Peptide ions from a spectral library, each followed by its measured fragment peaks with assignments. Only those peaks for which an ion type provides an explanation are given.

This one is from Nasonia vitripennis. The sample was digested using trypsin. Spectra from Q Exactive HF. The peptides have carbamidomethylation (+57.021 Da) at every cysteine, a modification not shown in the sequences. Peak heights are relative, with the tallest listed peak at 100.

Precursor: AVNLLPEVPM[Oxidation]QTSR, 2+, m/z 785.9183
1173.591  8.5 y10 | 1109.590  3.4 y10-CH4SO | 1060.505  100.0 y9 | 996.508  68.7 y9-CH4SO | 770.411  7.3 y7-CH4SO | 735.342  15.2 y6 | 511.322  8.0 b5 | 494.291  7.5 b5-NH3
398.239  45.1 b4 | 370.245  21.7 a4 | 341.217  10.9 internal-NLL | 285.155  61.0 b3 | 175.119  13.9 y1 | 171.112  12.6 b2 | 143.117  9.1 a2
Probability: 99%

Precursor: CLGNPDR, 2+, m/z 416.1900
671.339  3.5 y6 | 558.262  73.6 y5 | 407.192  46.4 precursor-H2O^2+ | 387.199  23.9 y3 | 370.173  7.6 y3-NH3 | 331.144  7.3 b3 | 274.122  8.8 b2 | 246.127  100.0 a2
175.119  55.7 y1 | 158.093  3.6 y1-NH3 | 133.043  25.9 a1 | 112.087  3.4 imm(R-NH3) | 86.097  70.5 imm(L/I) | 70.066  22.6 imm(P)
Probability: 90%

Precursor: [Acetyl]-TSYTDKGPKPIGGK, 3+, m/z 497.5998
753.460  17.3 y8 | 674.364  38.8 y13^2+ | 665.363  5.0 y13-H2O^2+ | 630.850  21.6 y12^2+ | 549.319  28.8 y11^2+ | 471.293  17.7 y5 | 449.913  6.9 y13^3+ | 441.284  14.2 y9^2+
261.155  10.9 y3 | 213.087  10.5 b2-H2O | 186.123  5.6 y2-H2O | 147.113  23.9 y1 | 144.065  12.9 b1 | 136.076  28.0 imm(Y) | 130.086  11.6 y1-NH3 | 129.102  100.0 y1-H2O
116.071  9.9 a1
Probability: 99%

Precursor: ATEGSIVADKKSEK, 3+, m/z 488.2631
904.505  48.4 y8 | 886.490  5.6 y8-H2O | 805.441  70.7 y7 | 787.426  5.3 y7-H2O | 734.398  17.9 y6 | 696.367  26.4 y13^2+ | 687.374  4.3 y13-H2O^2+ | 645.849  100.0 y12^2+
636.841  53.1 y12-H2O^2+ | 619.377  21.0 y5 | 581.327  93.6 y11^2+ | 572.321  23.0 y11-H2O^2+ | 552.810  15.2 y10^2+ | 509.301  16.7 y9^2+ | 491.280  5.1 y4 | 482.257  11.8 precursor-H2O^3+
452.756  19.5 y8^2+ | 363.185  6.7 y3 | 284.124  13.6 b3-H2O | 274.102  12.2 internal-EGS | 258.144  17.3 y2-H2O | 256.091  16.8 internal-EGS-H2O | 231.097  17.5 internal-TE | 213.086  6.6 internal-TE-H2O
203.103  26.2 internal-TE-CO | 173.092  70.3 b2 | 155.082  34.6 b2-H2O | 147.113  32.7 y1 | 145.097  91.0 a2 | 130.086  17.1 y1-NH3 | 129.102  53.0 y1-H2O | 102.055  20.2 imm(E)
Probability: 99%